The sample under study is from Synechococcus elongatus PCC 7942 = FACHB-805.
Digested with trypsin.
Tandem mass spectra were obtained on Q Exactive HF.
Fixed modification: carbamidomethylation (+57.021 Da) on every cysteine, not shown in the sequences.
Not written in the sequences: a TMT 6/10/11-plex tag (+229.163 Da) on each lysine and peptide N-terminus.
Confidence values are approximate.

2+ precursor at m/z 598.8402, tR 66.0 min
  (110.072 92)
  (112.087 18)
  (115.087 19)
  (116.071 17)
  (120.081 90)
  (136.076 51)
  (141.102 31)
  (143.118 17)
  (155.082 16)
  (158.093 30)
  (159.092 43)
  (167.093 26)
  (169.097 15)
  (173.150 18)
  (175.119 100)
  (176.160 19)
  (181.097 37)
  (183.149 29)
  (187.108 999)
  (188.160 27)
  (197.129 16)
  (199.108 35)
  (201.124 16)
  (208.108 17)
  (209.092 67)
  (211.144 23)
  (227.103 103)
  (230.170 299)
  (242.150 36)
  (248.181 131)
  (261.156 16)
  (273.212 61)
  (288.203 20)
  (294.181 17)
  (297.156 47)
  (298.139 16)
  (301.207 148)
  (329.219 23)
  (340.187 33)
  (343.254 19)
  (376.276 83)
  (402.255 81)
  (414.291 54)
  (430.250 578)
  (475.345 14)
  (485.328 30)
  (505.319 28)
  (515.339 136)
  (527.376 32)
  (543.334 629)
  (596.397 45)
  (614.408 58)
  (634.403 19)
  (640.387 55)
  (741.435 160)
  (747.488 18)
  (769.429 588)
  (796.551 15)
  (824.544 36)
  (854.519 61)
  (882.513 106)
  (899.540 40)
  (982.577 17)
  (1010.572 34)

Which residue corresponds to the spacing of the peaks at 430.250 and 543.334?
The gap equals 113.084 and corresponds to leucine or isoleucine (L/I), which has a residue mass of 113.084.

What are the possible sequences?
AELPELQPA (99%)

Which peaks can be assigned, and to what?
169.097 y2-H2O; 183.149 int(LP-CO); 187.108 y2; 199.108 int(PE-CO); 209.092 int(PE-H2O); 211.144 int(LP); 227.103 int(PE); 230.170 whole tag; 242.150 int(LQ); 273.212 a1; 297.156 y3-H2O; 298.139 y3-NH3; 301.207 b1; 340.187 int(ELP); 402.255 a2; 430.250 b2; 515.339 a3; 543.334 b3; 640.387 b4; 741.435 a5; 769.429 b5; 854.519 a6; 882.513 b6; 982.577 a7; 1010.572 b7

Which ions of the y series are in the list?
y2.

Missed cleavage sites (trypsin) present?
None present.

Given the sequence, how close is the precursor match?
Theoretical m/z 598.8398; mass error +0.6 ppm.

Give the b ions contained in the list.
b1, b2, b3, b4, b5, b6 and b7.